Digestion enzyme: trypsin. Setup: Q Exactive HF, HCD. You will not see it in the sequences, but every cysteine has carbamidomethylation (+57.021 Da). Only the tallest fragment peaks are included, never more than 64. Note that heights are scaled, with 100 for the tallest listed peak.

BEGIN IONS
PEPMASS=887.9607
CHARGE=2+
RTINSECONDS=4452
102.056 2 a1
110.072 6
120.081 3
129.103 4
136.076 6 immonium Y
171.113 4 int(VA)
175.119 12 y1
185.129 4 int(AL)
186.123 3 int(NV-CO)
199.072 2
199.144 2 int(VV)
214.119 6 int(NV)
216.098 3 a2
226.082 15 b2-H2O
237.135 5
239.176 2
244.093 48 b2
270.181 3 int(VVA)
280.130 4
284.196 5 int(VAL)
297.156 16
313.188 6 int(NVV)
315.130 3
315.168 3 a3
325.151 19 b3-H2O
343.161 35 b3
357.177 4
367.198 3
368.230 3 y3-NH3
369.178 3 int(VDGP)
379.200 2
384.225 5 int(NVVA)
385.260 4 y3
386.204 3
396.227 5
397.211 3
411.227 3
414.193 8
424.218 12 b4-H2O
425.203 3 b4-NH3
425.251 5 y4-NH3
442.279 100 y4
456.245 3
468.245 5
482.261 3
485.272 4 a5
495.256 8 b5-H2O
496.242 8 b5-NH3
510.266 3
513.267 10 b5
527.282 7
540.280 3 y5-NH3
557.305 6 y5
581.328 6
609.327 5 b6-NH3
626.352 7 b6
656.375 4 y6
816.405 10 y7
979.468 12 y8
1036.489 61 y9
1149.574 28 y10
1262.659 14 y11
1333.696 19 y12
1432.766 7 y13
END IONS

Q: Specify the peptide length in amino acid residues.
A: 16 amino acid residues.

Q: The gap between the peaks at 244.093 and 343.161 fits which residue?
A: The residue matching the gap of 99.068 is valine (V), residue mass 99.068.

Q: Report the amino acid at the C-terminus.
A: Arginine, symbol R.

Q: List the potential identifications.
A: ENVVALLGYCVDGPLR
Estimated probability: 0.99
Close rivals: n/a